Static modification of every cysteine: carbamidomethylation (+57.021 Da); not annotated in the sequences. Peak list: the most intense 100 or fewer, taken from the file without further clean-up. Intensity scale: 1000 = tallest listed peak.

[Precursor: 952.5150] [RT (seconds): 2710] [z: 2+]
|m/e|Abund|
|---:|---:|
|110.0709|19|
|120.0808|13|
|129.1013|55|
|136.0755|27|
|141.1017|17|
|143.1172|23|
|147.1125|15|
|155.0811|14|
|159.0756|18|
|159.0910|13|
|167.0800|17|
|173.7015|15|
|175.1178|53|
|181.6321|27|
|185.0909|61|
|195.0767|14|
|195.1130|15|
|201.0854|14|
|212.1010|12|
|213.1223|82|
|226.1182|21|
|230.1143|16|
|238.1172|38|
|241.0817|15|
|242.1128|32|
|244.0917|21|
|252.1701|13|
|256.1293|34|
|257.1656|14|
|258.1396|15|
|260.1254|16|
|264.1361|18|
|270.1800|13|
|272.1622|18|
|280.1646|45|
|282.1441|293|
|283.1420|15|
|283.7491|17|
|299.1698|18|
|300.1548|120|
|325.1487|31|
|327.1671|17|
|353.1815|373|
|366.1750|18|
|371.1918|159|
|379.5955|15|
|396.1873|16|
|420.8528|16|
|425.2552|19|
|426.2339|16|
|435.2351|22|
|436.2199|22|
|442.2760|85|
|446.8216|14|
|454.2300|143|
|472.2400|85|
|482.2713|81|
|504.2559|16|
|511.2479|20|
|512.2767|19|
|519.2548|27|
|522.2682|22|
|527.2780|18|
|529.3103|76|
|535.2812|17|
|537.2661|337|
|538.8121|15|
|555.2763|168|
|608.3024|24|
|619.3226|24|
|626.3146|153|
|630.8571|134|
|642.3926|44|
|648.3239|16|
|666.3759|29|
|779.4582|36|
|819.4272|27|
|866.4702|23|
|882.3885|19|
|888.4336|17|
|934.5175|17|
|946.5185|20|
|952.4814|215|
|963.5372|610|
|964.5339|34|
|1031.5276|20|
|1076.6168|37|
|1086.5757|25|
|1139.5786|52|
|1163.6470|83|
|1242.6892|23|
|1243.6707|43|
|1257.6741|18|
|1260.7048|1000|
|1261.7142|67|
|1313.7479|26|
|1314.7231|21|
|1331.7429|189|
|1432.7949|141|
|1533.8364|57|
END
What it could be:
  [Formyl]-IASATTAPSIPSHLSPGLR (0.90)
Modified residues: formylation on the N-terminus
Chemical formula: C83H138N24O27
Bond coverage: 14 of 18
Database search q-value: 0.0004
Species: Mus musculus
Stretches of unproven order: I1-A2, P11-S12, P16-L18
Marked peaks:
  1260.7048 y12
  963.5372 y9
  353.1815 b4-H2O
  282.1441 b3-H2O
  1331.7429 y13
  555.2763 b6-H2O
  371.1918 b4
  626.3146 b7-H2O
  454.2300 b5-H2O
  1432.7949 y14
  630.8571 y12^2+
  300.1548 b3
  472.2400 b5
  442.2760 y4
  1163.6470 y11
  213.1223 b2
  482.2713 y9^2+
  529.3103 y5
  1261.7142 y12 iso1
  185.0909 PS internal
  1533.8364 y15
  175.1178 y1
  642.3926 y6
  1243.6707 y12-NH3
  238.1172 APS-H2O internal
  1076.6168 y10
  779.4582 y7
  964.5339 y9 iso1
  256.1293 APS internal
  242.1128 SPG internal
  666.3759 y13^2+
  1313.7479 y13-H2O
  619.3226 PSIPSH internal
  1242.6892 y12-H2O
  435.2351 IPSH internal
  522.2682 PSHLS internal
  1314.7231 y13-NH3
  946.5185 y9-NH3
  512.2767 y5-NH3
  425.2552 y4-NH3
  110.0709 Imm-H
  159.0756 AS internal
  272.1622 a3
  167.0800 PS-H2O internal
  260.1254 SAT internal
  230.1143 ASA internal
  538.8121 y10^2+
  195.1130 b2-H2O
  155.0811 PG internal
  212.1010 ASA-H2O internal

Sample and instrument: The sample was sourced from Mus musculus. Recorded for this sample: material: keratinocytes; genotype: Cre-inducible TurboID-MAP3K1 transgenic. Digestion enzyme: trypsin. The instrument in this experiment was Orbitrap Eclipse; ions were fragmented by HCD.